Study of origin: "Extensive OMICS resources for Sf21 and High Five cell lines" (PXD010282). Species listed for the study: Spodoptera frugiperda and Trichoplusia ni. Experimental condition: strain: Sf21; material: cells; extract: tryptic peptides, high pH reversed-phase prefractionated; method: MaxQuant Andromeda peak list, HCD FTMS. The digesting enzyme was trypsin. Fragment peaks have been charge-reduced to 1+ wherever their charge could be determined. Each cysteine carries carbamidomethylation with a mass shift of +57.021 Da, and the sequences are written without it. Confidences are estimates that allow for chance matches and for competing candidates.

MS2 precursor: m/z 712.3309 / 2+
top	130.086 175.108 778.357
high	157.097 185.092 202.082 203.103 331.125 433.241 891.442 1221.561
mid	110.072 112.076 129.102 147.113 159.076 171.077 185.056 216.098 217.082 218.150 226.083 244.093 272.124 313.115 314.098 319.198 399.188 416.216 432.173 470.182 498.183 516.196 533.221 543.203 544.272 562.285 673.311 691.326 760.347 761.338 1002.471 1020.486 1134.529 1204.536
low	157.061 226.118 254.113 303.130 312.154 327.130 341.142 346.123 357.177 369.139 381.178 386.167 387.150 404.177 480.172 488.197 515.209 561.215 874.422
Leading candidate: TTSNEISEENTAK
Conf.: almost certain
PTMs: none | Elemental formula: C56H94N16O27 | Bond coverage: 11 of 12 | Neutral mass: 1422.647 Da | Order not fixed by the main ion series: none
Ions assigned:
ion	m/z
y1+	147.113
y2+	218.150
y3+	319.198
y4+	433.241
y5+	562.285
y6+	691.326
y7+	778.357
y8+	891.442
y9+	1020.486
y10+	1134.529
y11+	1221.561
b2+	203.103
b4+	404.177
b5+	533.221
y1-H2O+	129.102
y1-NH3+	130.086
y4-NH3+	416.216
y5-H2O+	544.272
y6-H2O+	673.311
y7-H2O+	760.347
y7-NH3+	761.338
y8-NH3+	874.422
y9-H2O+	1002.471
y11-NH3+	1204.536
b2-H2O+	185.092
b3-H2O+	272.124
b4-H2O+	386.167
b4-NH3+	387.150
b5-H2O+	515.209
b5-NH3+	516.196
a2+	175.108
int(SN)	202.082
int(NT)	216.098
int(SE)	217.082
int(NE-H2O)	226.083
int(NE)	244.093
int(TSN)	303.130
int(SNE-H2O)	313.115
int(SNE)	331.125
int(SEE)	346.123
int(NEI)	357.177
int(TSNE)	432.173